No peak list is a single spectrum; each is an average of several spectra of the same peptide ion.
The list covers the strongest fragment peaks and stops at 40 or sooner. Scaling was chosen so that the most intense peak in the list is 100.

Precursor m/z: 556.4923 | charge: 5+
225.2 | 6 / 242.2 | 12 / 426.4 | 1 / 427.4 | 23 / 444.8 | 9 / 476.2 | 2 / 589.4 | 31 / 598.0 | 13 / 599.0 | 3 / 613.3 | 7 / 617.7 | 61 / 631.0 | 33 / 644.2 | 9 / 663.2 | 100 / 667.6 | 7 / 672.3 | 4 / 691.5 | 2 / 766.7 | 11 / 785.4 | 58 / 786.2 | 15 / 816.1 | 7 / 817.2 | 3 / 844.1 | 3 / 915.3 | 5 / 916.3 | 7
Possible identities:
1. LQALDGNHVSLVSLHLLDSGFSHYR - 0.90
Modifications: none
Share of listed intensity explained: 34%
Bond coverage: 8 of 24
Protein match: Proliferating cell nuclear antigen 1 (PCNA1, P61074)
Order not shown by the fragments: L1-Q2, A3-L4, D5-H8, S10-L11, S13-H15, L16-D18, S19-R25
Marked peaks:
m/z 427.4: y7²⁺
m/z 598.0: y10²⁺
m/z 766.7: y13²⁺
m/z 816.1: y14²⁺
m/z 916.3: y16²⁺
m/z 644.2: y17³⁺
m/z 785.4: y21³⁺
m/z 242.2: b2
m/z 426.4: b4
m/z 225.2: b2-NH3

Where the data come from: The sample under study is from Plasmodium falciparum. Tandem mass spectra were obtained by CID. Low-resolution MS/MS; allow 0.5 m/z on fragment masses.